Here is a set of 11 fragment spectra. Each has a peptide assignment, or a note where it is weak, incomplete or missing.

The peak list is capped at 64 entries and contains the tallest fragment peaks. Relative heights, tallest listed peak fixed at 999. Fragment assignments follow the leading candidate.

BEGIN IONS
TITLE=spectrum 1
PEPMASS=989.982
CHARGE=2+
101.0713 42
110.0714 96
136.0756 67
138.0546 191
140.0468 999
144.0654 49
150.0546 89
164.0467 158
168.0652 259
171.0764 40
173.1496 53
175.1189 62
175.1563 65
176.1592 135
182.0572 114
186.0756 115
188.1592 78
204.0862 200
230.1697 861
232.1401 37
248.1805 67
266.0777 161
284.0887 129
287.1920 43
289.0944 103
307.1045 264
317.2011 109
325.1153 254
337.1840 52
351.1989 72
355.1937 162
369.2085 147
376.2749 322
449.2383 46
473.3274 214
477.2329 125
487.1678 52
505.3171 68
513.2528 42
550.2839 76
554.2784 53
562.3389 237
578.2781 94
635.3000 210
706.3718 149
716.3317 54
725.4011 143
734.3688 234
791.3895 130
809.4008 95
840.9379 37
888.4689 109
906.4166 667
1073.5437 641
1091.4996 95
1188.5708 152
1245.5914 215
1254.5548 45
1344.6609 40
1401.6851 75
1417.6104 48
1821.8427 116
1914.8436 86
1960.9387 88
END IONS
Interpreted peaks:
  230.17 tag ion
  906.42 b_7
  1073.54 y_7
  376.27 y_1
  562.34 y_3
  734.37 b_5
  1245.59 y_9
  635.30 b_4
  1188.57 y_8
  706.37 a_5
  725.40 y_4
  791.39 b_6
  477.23 b_2
  317.20 b_1
  888.47 y_5
  1091.50 b_9
  578.28 b_3
  550.28 a_3
  1401.69 y_11
  505.32 y_2
  136.08 Y immonium
  1417.61 b_11
  449.24 a_2
  1254.55 b_10
  101.07 Q immonium
  1344.66 y_10
Likeliest peptide: [TMT6plex]-SC[Carbamidomethyl]TGVGN[Deamidated]GQYYGEK[TMT6plex]
How sure: secure, 99%
Monoisotopic mass: 1977.9508 Da | Explained intensity: 50% | Protein: Sushi, von Willebrand factor type A, EGF and pentraxin domain-containing protein 1-like (NEMVEDRAFT_v1g125015, A7SNM7) | Position in protein: 176-189 | Protein's organism: Nematostella vectensis | Observed mass: 1977.949 Da

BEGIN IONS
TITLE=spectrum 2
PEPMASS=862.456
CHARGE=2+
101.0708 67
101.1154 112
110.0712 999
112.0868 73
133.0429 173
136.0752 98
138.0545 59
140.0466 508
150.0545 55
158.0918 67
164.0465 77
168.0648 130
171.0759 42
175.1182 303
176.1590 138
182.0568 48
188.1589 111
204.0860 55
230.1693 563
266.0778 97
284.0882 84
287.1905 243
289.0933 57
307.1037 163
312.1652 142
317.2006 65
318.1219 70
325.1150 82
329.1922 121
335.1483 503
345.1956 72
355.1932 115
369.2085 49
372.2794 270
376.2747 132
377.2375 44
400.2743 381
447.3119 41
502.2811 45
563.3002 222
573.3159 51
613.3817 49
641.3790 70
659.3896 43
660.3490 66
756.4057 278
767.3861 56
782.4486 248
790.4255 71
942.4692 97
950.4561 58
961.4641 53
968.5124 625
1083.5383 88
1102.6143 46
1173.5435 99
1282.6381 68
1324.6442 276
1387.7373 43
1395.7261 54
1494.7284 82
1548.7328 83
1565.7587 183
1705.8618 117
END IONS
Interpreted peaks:
  230.17 tag ion
  335.15 y_2
  175.12 y_1
  133.04 C(cam) immonium
  112.09 R-NH3 immonium
  318.12 y_2-NH3
  101.07 Q immonium
  158.09 y_1-NH3
  660.35 b_6
  317.20 b_1
  573.32 b_5
  502.28 b_4
Likeliest peptide: [TMT6plex]-SGGAASLTQVVADC[Carbamidomethyl]R picked at isotope +3
How sure: favoured, 80%
Competing matches: something else - outside chance, 20%
Observed mass: 1722.897 Da (M+3 peak)

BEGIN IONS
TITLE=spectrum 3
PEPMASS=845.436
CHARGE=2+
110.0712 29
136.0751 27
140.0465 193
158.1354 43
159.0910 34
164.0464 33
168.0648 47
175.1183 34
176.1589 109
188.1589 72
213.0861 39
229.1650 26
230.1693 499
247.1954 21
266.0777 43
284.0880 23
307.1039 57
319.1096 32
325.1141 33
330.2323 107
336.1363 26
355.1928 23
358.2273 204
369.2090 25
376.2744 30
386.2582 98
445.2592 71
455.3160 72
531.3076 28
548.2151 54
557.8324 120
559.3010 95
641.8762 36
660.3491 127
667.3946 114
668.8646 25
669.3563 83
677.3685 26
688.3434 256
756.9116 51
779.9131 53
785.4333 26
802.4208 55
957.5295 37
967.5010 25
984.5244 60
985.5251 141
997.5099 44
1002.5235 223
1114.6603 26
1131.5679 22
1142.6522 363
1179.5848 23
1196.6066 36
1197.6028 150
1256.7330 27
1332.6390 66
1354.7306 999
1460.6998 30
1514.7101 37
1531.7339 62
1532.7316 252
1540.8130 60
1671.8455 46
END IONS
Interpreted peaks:
  1354.73 b_8
  230.17 tag ion
  1142.65 b_6
  688.34 b_4
  1002.52 y_6
  358.23 b_1
  660.35 a_4
  667.39 int(PK[TMT6plex]PD)
  330.23 a_1
  559.30 b_3
  669.36 b_8-NH3²⁺
  455.32 int(PK[TMT6plex])
  445.26 b_2
  1332.64 y_9
  1540.81 b_9
  548.22 y_4
  213.09 int(PD)
  159.09 W immonium
  531.31 a_3
  1114.66 a_6
  336.14 y_2
  668.86 b_8-H2O²⁺
  1131.57 y_7
Likeliest peptide: [TMT6plex]-QSNEPK[TMT6plex]PDWM
How sure: secure, 99%
Monoisotopic mass: 1688.8598 Da | Explained intensity: 61% | Protein: Uncharacterized protein (NEMVEDRAFT_v1g233305, A7SK16) | Position in protein: 349-358 | Protein's organism: Nematostella vectensis | Observed mass: 1688.857 Da | Termini: one end was not made by the enzyme

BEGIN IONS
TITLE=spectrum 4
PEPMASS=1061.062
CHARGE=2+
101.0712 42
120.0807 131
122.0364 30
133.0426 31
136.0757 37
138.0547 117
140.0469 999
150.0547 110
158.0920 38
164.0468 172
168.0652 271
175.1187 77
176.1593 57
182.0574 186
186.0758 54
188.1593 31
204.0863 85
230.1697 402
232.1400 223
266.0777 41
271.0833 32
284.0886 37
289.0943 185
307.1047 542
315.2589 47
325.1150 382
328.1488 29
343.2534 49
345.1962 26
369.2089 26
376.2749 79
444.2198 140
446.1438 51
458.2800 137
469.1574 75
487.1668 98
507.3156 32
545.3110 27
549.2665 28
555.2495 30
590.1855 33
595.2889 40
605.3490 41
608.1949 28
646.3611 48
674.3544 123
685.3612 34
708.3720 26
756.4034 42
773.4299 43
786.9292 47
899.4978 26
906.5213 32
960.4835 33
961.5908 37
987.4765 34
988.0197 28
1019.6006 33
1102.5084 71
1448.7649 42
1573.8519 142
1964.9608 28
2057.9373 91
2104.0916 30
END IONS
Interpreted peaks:
  230.17 tag ion
  458.28 b_2
  120.08 F immonium
  674.35 b_4
  1102.51 b_8
  343.25 b_1
  646.36 a_4
  315.26 a_1
  786.93 b_10²⁺
  101.07 Q immonium
  987.48 b_7
  1019.60 y_7
  906.52 y_6
  549.27 y_5
  545.31 b_3
Likeliest peptide: [TMT6plex]-LDSEPTDDIK[TMT6plex]PTQGF
How sure: probable, 90%
Monoisotopic mass: 2120.1043 Da | Explained intensity: 20% | Protein: ADP-ribosylation factor-like protein 15 (NEMVEDRAFT_v1g248122, A7SYP3) | Position in protein: 57-71 | Protein's organism: Nematostella vectensis | Observed mass: 2120.109 Da | Termini: one end was not made by the enzyme

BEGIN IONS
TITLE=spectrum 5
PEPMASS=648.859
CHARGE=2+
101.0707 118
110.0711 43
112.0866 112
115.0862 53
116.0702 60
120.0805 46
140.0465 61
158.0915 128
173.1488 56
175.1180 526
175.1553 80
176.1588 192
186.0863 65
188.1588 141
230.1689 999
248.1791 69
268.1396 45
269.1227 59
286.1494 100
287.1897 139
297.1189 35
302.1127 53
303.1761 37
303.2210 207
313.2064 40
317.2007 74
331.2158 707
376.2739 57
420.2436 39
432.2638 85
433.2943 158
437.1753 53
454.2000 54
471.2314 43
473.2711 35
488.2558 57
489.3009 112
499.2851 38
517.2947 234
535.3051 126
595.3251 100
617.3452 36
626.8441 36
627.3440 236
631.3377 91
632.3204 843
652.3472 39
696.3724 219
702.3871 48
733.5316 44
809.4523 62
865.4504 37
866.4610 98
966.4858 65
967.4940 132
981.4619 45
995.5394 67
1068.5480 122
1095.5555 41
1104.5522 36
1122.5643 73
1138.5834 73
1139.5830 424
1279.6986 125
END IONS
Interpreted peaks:
  230.17 tag ion
  331.22 b_1
  175.12 y_1
  696.37 b_4
  303.22 a_1
  158.09 y_1-NH3
  101.07 Q immonium
  112.09 R-NH3 immonium
  286.15 y_2-NH3
  595.33 b_3
  432.26 b_2
  809.45 b_5
  488.26 y_4
  702.39 y_6
  471.23 y_4-NH3
  303.18 y_2
  865.45 y_7
Likeliest peptide: [TMT6plex]-TTYTIGQQR
How sure: secure, 99%
Monoisotopic mass: 1295.7037 Da | Explained intensity: 43% | Protein: Uncharacterized protein (NEMVEDRAFT_v1g232547, A7S0V8) | Position in protein: 20-28 | Protein's organism: Nematostella vectensis | Observed mass: 1295.703 Da | Termini: one end was not made by the enzyme

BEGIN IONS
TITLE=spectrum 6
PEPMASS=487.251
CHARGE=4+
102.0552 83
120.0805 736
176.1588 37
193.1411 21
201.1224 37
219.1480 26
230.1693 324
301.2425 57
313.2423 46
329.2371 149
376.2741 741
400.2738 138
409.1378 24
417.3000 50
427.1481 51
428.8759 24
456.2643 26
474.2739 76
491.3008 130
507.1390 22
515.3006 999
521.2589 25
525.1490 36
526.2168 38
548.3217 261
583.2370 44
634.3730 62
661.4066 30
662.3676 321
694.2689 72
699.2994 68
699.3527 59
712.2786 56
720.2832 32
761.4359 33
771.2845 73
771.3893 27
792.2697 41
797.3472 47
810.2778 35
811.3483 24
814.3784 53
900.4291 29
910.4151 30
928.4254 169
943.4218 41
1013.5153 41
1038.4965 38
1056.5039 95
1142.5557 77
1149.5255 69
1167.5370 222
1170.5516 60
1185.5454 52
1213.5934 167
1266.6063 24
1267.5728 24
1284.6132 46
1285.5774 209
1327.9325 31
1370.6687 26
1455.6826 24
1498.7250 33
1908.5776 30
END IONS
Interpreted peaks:
  515.30 b_3
  376.27 y_1
  120.08 F immonium
  230.17 tag ion
  662.37 b_4
  548.32 y_3
  1167.54 y_8-H2O
  1285.58 b_9
  329.24 b_1
  400.27 b_2
  491.30 y_2
  1056.50 y_7
  102.06 E immonium
  474.27 y_2-NH3
  634.37 a_4
  301.24 a_1
  814.38 y_5
  1185.55 y_8
  797.35 y_5-NH3
  1284.61 y_9
  943.42 y_6
  1038.50 y_7-H2O
  525.15 int(EIED[Cation:Ca])
  761.44 b_5
  661.41 y_4
  1267.57 b_9-H2O
  1266.61 y_9-H2O
  1455.68 b_11
Likeliest peptide: [TMT6plex]-VADFVEIEDIGDK[TMT6plex], carrying a calcium ion in place of two protons (+37.947 Da) at an undetermined site
How sure: probable, 90%
Observed mass: 1944.975 Da

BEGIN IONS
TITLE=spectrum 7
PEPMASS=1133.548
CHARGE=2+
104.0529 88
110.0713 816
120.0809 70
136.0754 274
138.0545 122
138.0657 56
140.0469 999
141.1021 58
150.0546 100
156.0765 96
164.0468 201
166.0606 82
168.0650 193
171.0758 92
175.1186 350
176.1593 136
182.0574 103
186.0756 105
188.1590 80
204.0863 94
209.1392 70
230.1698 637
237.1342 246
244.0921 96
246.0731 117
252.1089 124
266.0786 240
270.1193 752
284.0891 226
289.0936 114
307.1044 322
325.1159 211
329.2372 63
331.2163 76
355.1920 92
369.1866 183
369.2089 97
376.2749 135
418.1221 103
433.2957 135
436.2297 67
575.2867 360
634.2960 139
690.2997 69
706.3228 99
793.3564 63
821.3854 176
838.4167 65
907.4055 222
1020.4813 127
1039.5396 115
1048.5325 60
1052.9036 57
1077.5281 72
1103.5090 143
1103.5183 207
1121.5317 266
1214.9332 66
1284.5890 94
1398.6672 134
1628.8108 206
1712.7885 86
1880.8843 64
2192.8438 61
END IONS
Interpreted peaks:
  110.07 H immonium
  270.12 y_2
  230.17 tag ion
  575.29 b_3
  136.08 Y immonium
  1121.53 b_8
  907.41 b_6
  1103.52 b_8-H2O
  369.19 y_3
  1020.48 b_7
  252.11 y_2-H2O
  706.32 b_4
  1284.59 b_9
  104.05 M immonium
  331.22 b_1
  1880.88 b_15-NH3
  793.36 b_5
Likeliest peptide: [TMT6plex]-TEDMSNLTYLNEASVVHN
How sure: secure, 99%
Monoisotopic mass: 2265.0786 Da | Explained intensity: 40% | Observed mass: 2265.081 Da | Termini: one end was not made by the enzyme

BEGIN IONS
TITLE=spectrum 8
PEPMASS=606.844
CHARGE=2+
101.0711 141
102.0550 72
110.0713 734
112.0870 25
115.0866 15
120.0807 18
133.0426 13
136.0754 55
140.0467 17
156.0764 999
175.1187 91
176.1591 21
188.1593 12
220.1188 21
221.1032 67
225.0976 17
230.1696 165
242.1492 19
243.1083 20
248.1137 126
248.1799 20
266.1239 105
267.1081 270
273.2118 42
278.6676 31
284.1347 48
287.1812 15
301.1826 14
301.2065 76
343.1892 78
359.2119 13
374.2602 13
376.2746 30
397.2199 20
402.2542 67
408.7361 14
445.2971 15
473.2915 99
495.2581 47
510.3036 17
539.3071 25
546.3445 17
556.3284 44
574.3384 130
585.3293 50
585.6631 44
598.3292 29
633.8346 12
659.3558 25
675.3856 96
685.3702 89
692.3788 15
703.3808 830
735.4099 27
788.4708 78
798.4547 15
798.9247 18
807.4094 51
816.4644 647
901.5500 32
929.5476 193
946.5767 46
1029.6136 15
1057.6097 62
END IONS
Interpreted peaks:
  156.08 y_1
  703.38 b_5
  110.07 H immonium
  816.46 b_6
  267.11 y_2-NH3
  929.55 b_7
  230.17 tag ion
  101.07 Q immonium
  574.34 b_4
  266.12 y_2-H2O
  473.29 b_3
  675.39 a_5
  685.37 b_5-H2O
  788.47 a_6
  301.21 b_1
  102.06 E immonium
  402.25 b_2
  1057.61 b_8
  284.13 y_2
  556.33 b_4-H2O
  273.21 a_1
  901.55 a_7
  598.33 parent-NH3²⁺
  397.22 y_3
  242.15 int(LQ)
  546.34 a_4
  510.30 y_4
  1029.61 a_8
  445.30 a_3
  798.45 b_6-H2O
  374.26 a_2
Likeliest peptide: [TMT6plex]-ATATELLQH
How sure: secure, 99%
Monoisotopic mass: 1211.6713 Da | Explained intensity: 83% | Protein: non-specific serine/threonine protein kinase (NEMVEDRAFT_v1g241948, A7S0A9) | Position in protein: 264-272 | Protein's organism: Nematostella vectensis | Observed mass: 1211.673 Da | Termini: one end was not made by the enzyme

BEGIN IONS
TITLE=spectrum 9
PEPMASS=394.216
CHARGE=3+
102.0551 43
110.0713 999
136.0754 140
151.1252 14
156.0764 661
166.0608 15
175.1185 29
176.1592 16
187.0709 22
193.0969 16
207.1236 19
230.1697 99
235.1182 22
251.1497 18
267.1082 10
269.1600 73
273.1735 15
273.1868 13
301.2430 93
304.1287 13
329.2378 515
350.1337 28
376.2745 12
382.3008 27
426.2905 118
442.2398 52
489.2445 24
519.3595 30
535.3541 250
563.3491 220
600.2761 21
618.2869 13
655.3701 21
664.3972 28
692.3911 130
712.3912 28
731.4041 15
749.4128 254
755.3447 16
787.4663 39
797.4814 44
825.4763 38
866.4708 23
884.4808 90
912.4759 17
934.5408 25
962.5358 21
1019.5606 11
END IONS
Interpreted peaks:
  110.07 H immonium
  156.08 y_1
  329.24 b_1
  749.41 b_5
  535.35 a_3
  563.35 b_3
  136.08 Y immonium
  692.39 b_4
  426.29 b_2
  230.17 tag ion
  301.24 a_1
  884.48 a_6
  269.16 y_2
  102.06 E immonium
  664.40 a_4
  350.13 int(EGY)
  489.24 y_4
  187.07 int(EG)
  235.12 int(PH)
  600.28 y_5-H2O
  207.12 int(PH-CO)
  251.15 y_2-H2O
  912.48 b_6
  755.34 y_6
  273.17 b_3-H2O²⁺
  731.40 b_5-H2O
  618.29 y_5
  267.11 int(HE)
Likeliest peptide: [TMT6plex]-VPHEGYIH
How sure: secure, 99%
Monoisotopic mass: 1179.6239 Da | Explained intensity: 89% | Protein: Uncharacterized protein (NEMVEDRAFT_v1g208719, A7S971) | Position in protein: 247-254 | Protein's organism: Nematostella vectensis | Observed mass: 1179.626 Da | Termini: one end was not made by the enzyme

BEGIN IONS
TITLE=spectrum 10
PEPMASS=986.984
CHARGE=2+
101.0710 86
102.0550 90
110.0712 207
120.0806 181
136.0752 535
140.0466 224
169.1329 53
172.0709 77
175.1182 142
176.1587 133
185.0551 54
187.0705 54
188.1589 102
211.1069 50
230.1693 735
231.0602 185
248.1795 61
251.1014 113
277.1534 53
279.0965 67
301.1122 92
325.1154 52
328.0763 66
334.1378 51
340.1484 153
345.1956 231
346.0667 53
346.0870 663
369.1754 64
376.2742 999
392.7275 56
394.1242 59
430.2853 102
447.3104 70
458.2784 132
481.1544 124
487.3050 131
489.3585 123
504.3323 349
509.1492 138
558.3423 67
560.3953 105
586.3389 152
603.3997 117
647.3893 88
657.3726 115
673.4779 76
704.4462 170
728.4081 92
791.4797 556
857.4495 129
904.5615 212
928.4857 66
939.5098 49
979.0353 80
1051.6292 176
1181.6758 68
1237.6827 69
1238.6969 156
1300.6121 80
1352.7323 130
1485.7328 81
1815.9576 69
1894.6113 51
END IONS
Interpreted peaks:
  376.27 y_1
  230.17 tag ion
  346.09 b_3
  791.48 y_5
  136.08 Y immonium
  504.33 y_2
  904.56 y_6
  231.06 b_2
  120.08 F immonium
  1051.63 y_7
  704.45 y_4
  509.15 b_4
  487.31 y_2-NH3
  481.15 a_4
  603.40 y_3
  251.10 int(DY-CO)
  301.11 int(NGE)
  102.06 E immonium
  101.07 Q immonium
  172.07 int(NG)
  1237.68 y_9
  279.10 int(DY)
  328.08 b_3-H2O
  394.12 int(DDY)
  187.07 int(GE)
  277.15 int(YL)
  334.14 int(GEF)
Likeliest peptide: DDDYLNGEFISTVQK[TMT6plex]
How sure: secure, 99%
Monoisotopic mass: 1971.9628 Da | Explained intensity: 62% | Protein: Malate dehydrogenase, cytoplasmic (NEMVEDRAFT_v1g185681, A7S4V3) | Position in protein: 215-229 | Protein's organism: Nematostella vectensis | Observed mass: 1971.953 Da

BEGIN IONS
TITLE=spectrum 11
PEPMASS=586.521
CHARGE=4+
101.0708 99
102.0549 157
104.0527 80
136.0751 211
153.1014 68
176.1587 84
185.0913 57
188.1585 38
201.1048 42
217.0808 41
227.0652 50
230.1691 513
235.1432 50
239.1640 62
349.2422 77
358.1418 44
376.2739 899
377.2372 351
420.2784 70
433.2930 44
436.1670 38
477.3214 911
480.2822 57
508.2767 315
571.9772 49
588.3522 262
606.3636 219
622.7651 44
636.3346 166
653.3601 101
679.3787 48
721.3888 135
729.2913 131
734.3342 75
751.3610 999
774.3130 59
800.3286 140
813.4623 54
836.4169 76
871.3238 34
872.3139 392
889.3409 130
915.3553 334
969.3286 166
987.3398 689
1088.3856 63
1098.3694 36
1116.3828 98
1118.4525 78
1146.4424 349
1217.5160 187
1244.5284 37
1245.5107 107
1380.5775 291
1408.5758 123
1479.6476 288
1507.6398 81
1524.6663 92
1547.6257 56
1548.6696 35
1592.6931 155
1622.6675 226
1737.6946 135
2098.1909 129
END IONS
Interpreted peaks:
  751.36 b_4
  477.32 y_2
  376.27 y_1
  230.17 tag ion
  377.24 b_1
  1146.44 b_7
  508.28 b_2
  1380.58 a_9
  1479.65 a_10
  588.35 y_3-H2O
  1622.67 b_11
  606.36 y_3
  136.08 Y immonium
  1217.52 a_8
  636.33 b_3
  102.05 E immonium
  1592.69 y_11
  721.39 y_4
  1737.69 b_12
  1408.58 b_9
  1245.51 b_8
  101.07 Q immonium
  1507.64 b_10
  104.05 M immonium
  1118.45 a_7
  349.24 a_1
  836.42 y_5
  734.33 b_4-NH3
  239.16 y_2²⁺
  480.28 a_2
Likeliest peptide: [TMT6plex]-FMQDPMEVYVDDETK[TMT6plex] with a calcium ion in place of two protons (+37.947 Da) (unlocalised)
How sure: probable, 90%
Protein: RNA helicase (NEMVEDRAFT_v1g236766, A7RYW1) | Position in protein: 244-258 | Protein's organism: Nematostella vectensis | Observed mass: 2342.055 Da

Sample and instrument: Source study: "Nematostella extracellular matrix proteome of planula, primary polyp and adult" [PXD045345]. Species of origin: Nematostella vectensis. The protein sample was treated with trypsin for digestion. Recorded on Q Exactive.